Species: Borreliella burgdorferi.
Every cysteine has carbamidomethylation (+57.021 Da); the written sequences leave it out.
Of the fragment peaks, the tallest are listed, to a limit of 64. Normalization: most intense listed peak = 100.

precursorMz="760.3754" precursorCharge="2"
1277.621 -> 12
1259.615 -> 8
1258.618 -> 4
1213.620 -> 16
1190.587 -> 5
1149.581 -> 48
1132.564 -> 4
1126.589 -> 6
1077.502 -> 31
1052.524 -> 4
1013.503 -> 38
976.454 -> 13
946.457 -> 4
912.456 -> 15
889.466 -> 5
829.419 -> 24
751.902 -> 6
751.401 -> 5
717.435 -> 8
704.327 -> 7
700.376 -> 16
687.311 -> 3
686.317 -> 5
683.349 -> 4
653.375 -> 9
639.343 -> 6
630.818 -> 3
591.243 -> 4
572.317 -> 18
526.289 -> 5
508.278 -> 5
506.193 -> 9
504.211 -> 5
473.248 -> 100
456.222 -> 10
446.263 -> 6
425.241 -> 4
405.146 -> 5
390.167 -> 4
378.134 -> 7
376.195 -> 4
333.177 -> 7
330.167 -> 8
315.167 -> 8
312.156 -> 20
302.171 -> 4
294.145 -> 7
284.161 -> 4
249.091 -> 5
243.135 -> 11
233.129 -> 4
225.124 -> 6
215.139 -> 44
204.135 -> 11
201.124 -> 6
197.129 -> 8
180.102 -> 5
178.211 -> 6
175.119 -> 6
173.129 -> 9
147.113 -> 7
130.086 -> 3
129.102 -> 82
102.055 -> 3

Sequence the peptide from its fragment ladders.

At charge 2+, a precursor m/z of 760.3754 gives a neutral mass of 1518.736 Da.

Reading from the C-terminal end, the y series starts at water plus a proton (19.018):
y1 175.119: +156.101 = R
y3 376.195: +201.076 = possibly N + S (order not shown)
y4 473.248: +97.053 = P
y5 572.317: +99.069 = V
y6 700.376: +128.059 = Q
y7 829.419: +129.043 = E
y8 976.454: +147.035 = M(+15.99)
y9 1077.502: +101.048 = T
y10 1190.587: +113.085 = L/I
y11 1277.621: +87.034 = S
The gap from the last y ion to the whole peptide (MH+) is 242.12, which corresponds to possibly E + L/I, or K + N (order not shown)

b ions: N-terminus first, starting mass one proton (1.007):
b2 243.135: +242.128 = possibly E + L/I, or K + N (order not shown)
b3 330.167: +87.032 = S

Result: <242.128>SLTM[Oxidation]EQVP<201.076>R, incomplete where a mass is shown. L = Leu or Ile.

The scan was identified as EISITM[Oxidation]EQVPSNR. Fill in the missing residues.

242.128: EI, 242.127 by calculation
201.076: SN, 201.075 by calculation
Peptide mass: 1518.735 Da (calculated).

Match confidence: 0.99
Peaks accounted for:
| m/z | ion |
|---|---|
| 102.06 | a(1) |
| 173.13 | internal IS-CO |
| 175.12 | y(1) |
| 197.13 | internal VP |
| 201.12 | internal IS |
| 215.14 | a(2) |
| 225.12 | b(2)-H2O |
| 243.14 | b(2) |
| 249.09 | internal TM[Oxidation] |
| 284.16 | internal VPS |
| 302.17 | a(3) |
| 312.16 | b(3)-H2O |
| 330.17 | b(3) |
| 376.20 | y(3) |
| 378.13 | internal TM[Oxidation]E |
| 405.15 | internal M[Oxidation]EQ |
| 425.24 | b(4)-H2O |
| 456.22 | y(4)-NH3 |
| 473.25 | y(4) |
| 504.21 | internal M[Oxidation]EQV |
| 506.19 | internal TM[Oxidation]EQ |
| 526.29 | b(5)-H2O |
| 572.32 | y(5) |
| 683.35 | y(6)-NH3 |
| 700.38 | y(6) |
| 829.42 | y(7) |
| 912.46 | y(8)-CH4SO |
| 976.45 | y(8) |
| 1013.50 | y(9)-CH4SO |
| 1077.50 | y(9) |
| 1126.59 | y(10)-CH4SO |
| 1190.59 | y(10) |
| 1213.62 | y(11)-CH4SO |
| 1259.62 | y(11)-H2O |
| 1277.62 | y(11) |